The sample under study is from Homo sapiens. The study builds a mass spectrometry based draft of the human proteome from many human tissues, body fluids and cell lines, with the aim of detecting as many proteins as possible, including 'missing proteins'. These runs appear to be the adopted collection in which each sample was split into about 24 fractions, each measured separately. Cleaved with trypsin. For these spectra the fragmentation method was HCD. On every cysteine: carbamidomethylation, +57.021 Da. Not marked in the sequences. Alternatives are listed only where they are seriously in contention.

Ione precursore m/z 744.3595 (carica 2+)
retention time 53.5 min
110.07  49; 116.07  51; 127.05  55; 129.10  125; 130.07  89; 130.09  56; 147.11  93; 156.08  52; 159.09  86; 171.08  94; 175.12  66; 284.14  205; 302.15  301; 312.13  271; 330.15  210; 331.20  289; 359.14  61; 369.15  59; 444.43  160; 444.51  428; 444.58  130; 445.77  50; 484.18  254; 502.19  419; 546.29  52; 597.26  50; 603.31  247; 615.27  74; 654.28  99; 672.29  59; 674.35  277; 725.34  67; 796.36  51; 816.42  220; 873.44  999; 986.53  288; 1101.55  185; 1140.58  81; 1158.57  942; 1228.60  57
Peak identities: 147.11 is y1; 331.20 is y3; 546.29 is y6; 603.31 is y7; 674.35 is y8; 816.42 is y10; 873.44 is y11; 986.53 is y12; 1101.55 is y13; 1158.57 is y14; 330.15 is b2; 502.19 is b4; 615.27 is b5; 672.29 is b6; 129.10 is y1-18; 130.09 is y1-17; 312.13 is b2-18; 369.15 is b3-18; 484.18 is b4-18; 597.26 is b5-18; 654.28 is b6-18; 725.34 is b7-18; 796.36 is b8-18; 116.07 is a1; 302.15 is a2; 159.09 is immonium W
Best hit: [Acetyl]-TWGDLGAAAGGGTPSK
Assignment confidence: 99%
Mass error: -0.5 ppm; Matched intensity: 79%; Backbone bonds with an ion: 10 of 15; Taxon: Homo sapiens; Measured neutral mass: 1486.704 Da